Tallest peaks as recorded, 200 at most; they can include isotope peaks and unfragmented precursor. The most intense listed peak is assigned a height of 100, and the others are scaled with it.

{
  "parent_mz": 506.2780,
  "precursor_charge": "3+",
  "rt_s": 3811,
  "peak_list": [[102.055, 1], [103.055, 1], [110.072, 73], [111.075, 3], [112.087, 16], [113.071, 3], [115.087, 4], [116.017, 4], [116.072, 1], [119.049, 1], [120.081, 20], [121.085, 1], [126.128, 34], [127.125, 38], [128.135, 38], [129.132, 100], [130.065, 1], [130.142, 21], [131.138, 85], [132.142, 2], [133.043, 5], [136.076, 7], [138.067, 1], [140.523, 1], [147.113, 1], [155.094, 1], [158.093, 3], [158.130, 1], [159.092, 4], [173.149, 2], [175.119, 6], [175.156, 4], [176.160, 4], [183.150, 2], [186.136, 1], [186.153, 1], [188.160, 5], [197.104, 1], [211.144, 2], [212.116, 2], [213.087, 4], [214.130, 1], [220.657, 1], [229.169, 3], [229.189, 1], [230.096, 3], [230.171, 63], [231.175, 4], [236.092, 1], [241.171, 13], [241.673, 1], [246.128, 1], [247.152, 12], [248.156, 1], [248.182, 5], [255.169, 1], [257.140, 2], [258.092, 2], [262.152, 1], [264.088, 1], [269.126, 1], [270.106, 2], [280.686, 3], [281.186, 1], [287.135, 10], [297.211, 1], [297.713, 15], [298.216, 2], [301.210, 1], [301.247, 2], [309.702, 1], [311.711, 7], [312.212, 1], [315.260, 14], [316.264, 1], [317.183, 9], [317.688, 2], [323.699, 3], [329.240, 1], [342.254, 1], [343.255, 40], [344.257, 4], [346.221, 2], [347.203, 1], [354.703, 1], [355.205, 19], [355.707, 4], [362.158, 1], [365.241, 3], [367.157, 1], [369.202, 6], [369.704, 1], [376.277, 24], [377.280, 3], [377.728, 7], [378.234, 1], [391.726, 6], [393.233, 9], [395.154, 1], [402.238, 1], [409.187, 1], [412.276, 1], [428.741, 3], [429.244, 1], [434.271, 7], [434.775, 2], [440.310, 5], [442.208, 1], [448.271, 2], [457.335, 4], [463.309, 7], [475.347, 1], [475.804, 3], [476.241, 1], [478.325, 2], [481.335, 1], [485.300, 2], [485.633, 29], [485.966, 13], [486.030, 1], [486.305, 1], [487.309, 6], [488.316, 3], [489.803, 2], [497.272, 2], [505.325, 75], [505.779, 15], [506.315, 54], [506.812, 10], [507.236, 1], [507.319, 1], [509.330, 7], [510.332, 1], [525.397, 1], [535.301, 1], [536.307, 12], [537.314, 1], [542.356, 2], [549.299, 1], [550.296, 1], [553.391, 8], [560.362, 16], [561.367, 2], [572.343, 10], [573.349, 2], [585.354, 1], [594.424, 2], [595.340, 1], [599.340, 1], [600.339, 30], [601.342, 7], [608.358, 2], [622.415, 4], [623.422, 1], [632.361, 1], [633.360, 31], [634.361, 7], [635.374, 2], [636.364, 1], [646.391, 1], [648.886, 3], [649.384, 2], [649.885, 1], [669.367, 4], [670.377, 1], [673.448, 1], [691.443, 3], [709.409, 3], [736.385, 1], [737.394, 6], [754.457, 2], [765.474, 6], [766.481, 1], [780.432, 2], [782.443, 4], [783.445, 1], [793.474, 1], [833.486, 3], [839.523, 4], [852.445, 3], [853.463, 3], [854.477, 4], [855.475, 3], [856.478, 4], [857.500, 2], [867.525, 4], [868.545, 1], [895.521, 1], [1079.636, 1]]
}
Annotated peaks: H immonium = 110.072; H immonium isotope = 111.075; F immonium = 120.081; F immonium isotope = 121.085; tag reporter = 126.128; tag reporter = 127.125; tag reporter = 128.135; tag reporter = 129.132; tag reporter = 130.142; tag reporter = 131.138; tag reporter isotope = 132.142; C(cam) immonium = 133.043; tag ion = 230.171; tag ion isotope = 231.175; a1 = 315.260; a1 isotope = 316.264; y3++ = 317.183; y3++ isotope = 317.688; b1 = 343.255; b1 isotope = 344.257; b4++ = 369.202; b4++ isotope = 369.704; y1 = 376.277; y1 isotope = 377.280; b2 = 440.310; y2 = 536.307; y2 isotope = 537.314; a3 = 572.343; a3 isotope = 573.349; b3 = 600.339; b3 isotope = 601.342; y3 = 633.360; y3 isotope = 634.361; b4 = 737.394; y4 = 780.432
Peptide matches: {"[TMT6plex]-LPC[Carbamidomethyl]HFPC[Carbamidomethyl]K[TMT6plex]": "confident"}
Molecular formula: C63[13C]8H111N15[15N]2O15S2
Precursor mass error: +1.7 ppm
Cleavages seen: 7 of 7
Protein: Polymeric immunoglobulin receptor (PIGR, A0ABI7W8F2)
Location: 479-486
Precursor neutral mass: 1515.812 Da

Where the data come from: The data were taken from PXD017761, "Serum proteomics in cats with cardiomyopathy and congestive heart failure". This one is from Felis catus. Experimental condition: material: serum. Cleaved with trypsin. The spectra were recorded on Q Exactive.